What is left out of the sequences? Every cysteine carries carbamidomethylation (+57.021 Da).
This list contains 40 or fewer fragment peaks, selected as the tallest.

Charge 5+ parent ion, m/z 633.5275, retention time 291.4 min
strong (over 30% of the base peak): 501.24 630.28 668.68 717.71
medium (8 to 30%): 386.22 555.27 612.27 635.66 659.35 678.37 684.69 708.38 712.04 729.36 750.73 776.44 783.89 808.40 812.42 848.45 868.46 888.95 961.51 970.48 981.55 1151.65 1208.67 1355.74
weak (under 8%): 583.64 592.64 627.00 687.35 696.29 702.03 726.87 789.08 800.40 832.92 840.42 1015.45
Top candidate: HAFEIIHLM(+15.99)TDKNPIQVFVNAVEN(+0.98)GGPR - 98%
Molecular formula: C141H219N39O42S
Calculated monoisotopic mass: 3162.5921 Da
Explained intensity: 56%
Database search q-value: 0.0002
Species: Toxoplasma gondii
Neutral mass: 3162.601 Da
Order not fixed by the main ion series: H1-H7, M9-K12, P14-I15, G25-R28
Identified fragments: 386.22 y4, 501.24 y5, 630.28 y6, 729.36 y7, 800.40 y8, 848.45 b7, 961.51 b8, 726.87 b12^2+, 783.89 b13^2+, 888.95 b15^2+, 635.66 b16^3+, 668.68 b17^3+, 717.71 b18^3+, 750.73 b19^3+, 812.42 b21^3+, 612.27 y6-18

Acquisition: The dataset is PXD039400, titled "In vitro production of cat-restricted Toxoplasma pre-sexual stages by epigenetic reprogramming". The study's record names Homo sapiens and Toxoplasma gondii RH. The sample: strain: RH AP2XII-1 mAID / AP2XI-2 mAID; material: infected human foreskin fibroblast cells; genotype: AP2XII-1 and AP2XI-2 conditional double knockdown (auxin-inducible degron); treatment: indole-3-acetic acid (AP2 depletion); time: 48 h; medium: DMEM with 10% fetal bovine serum. Digestion of the proteins employed trypsin. Source instrument: Q Exactive HF.